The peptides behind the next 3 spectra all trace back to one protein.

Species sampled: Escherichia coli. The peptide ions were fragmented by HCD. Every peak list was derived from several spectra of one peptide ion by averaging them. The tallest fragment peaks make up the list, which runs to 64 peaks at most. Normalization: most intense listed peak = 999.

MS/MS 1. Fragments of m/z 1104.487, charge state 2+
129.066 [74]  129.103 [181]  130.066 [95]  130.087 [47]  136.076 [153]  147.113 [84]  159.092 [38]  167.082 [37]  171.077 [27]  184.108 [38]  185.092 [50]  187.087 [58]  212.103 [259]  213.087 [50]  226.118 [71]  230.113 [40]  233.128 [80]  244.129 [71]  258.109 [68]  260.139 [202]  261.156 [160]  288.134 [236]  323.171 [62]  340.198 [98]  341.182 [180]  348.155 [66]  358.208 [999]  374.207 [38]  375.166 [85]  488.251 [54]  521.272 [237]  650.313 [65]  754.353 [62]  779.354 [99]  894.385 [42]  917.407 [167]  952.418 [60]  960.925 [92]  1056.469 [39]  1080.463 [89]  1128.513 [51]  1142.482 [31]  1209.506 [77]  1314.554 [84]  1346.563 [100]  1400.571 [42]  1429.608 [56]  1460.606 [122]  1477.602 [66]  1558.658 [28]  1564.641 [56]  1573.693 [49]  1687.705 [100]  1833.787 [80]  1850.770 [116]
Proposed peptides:
* TWSPYLNHEWDEEYPNK	confident
Interpreted peaks: 147.113 (y1); 261.156 (y2); 358.208 (y3); 521.272 (y4); 650.313 (y5); 779.354 (y6); 894.385 (y7); 1080.463 (y8); 1209.506 (y9); 1346.563 (y10); 1460.606 (y11); 1573.693 (y12); 917.407 (y14^2+); 960.925 (y15^2+); 288.134 (b2); 375.166 (b3); 1128.513 (b9); 1429.608 (b11); 1558.658 (b12); 1687.705 (b13); 1850.770 (b14); 129.103 (y1-18); 130.087 (y1-17); 244.129 (y2-17); 340.198 (y3-18); 341.182 (y3-17); 952.418 (y15-17^2+); 260.139 (a2); 167.082 (int. SP-18); 184.108 (int. PN-28); 185.092 (int. SP); 212.103 (int. PN); 348.155 (int. SPY); 374.207 (int. PYL); 488.251 (int. PYLN); 754.353 (int. PYLNHE); 136.076 (imm. Y); 159.092 (imm. W)

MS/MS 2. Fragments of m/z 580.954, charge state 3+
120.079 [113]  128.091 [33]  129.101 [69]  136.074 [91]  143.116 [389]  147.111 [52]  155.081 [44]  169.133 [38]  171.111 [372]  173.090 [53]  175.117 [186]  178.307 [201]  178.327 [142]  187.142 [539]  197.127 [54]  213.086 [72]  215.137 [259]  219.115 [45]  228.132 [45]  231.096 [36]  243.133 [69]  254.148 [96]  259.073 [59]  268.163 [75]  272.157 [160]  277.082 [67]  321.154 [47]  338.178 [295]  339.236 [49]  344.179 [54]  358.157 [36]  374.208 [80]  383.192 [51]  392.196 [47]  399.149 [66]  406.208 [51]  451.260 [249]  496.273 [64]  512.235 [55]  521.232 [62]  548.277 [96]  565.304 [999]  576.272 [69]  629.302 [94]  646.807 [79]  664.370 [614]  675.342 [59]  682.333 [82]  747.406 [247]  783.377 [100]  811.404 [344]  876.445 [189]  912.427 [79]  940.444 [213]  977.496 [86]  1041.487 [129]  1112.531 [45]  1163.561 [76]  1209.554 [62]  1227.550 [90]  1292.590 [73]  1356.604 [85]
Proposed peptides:
* VATLEDATEM[+15.9949]VNLYR	confident
Interpreted peaks: 175.117 (y1); 338.178 (y2); 451.260 (y3); 565.304 (y4); 664.370 (y5); 811.404 (y6); 406.208 (y6^2+); 940.444 (y7); 1041.487 (y8); 1112.531 (y9); 1227.550 (y10); 1356.604 (y11); 171.111 (b2); 272.157 (b3); 629.302 (b6); 321.154 (y2-17); 548.277 (y4-17); 747.406 (y6-64); 374.208 (y6-64^2+); 876.445 (y7-64); 977.496 (y8-64); 1163.561 (y10-64); 1292.590 (y11-64); 254.148 (b3-18); 496.273 (b5-18); 682.333 (b7-18); 783.377 (b8-18); 912.427 (b9-18); 143.116 (a2); 155.081 (int. AT-18); 173.090 (int. AT); 187.142 (int. TL-28); 197.127 (int. TL-18); 213.086 (int. TE-18); 215.137 (int. TL); 228.132 (int. NL); 231.096 (int. TE); 243.133 (int. LE); 259.073 (int. EM[+15.9949]-18); 277.082 (int. EM[+15.9949]); 344.179 (int. TLE); 358.157 (int. LED); 136.074 (imm. Y)

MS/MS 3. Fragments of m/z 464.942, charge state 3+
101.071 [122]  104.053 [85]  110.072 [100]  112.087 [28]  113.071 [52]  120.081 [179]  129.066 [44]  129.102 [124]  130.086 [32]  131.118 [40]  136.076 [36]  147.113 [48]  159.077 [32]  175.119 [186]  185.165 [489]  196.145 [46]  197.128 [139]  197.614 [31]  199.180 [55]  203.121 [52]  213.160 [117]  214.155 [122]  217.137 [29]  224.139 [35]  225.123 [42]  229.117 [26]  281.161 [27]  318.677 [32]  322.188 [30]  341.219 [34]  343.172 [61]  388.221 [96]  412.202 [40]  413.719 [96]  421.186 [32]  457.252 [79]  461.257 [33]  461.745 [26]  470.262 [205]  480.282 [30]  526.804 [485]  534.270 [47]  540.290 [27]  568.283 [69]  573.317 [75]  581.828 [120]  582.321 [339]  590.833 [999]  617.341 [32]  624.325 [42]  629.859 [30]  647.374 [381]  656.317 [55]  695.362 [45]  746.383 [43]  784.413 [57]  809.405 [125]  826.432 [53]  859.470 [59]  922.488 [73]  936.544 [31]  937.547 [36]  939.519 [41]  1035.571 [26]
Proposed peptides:
* VLQLINAYRFR	confident
Interpreted peaks: 175.119 (y1); 322.188 (y2); 826.432 (y6); 413.719 (y6^2+); 939.519 (y7); 470.262 (y7^2+); 526.804 (y8^2+); 590.833 (y9^2+); 647.374 (y10^2+); 213.160 (b2); 341.219 (b3); 624.325 (y4-17); 695.362 (y5-17); 809.405 (y6-17); 922.488 (y7-17); 461.745 (y7-17^2+); 1035.571 (y8-17); 582.321 (y9-17^2+); 185.165 (a2); 101.071 (imm. Q); 112.087 (imm. R-17); 120.081 (imm. F); 136.076 (imm. Y)

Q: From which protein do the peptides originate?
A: 2-oxoglutarate dehydrogenase E1 component (sucA, P0AFG3).

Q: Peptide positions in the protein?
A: VLQLINAYRFR (92-102), VATLEDATEMVNLYR (496-510), TWSPYLNHEWDEEYPNK (532-548).

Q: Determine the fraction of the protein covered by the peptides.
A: That is 43 of 933 residues, so 5%.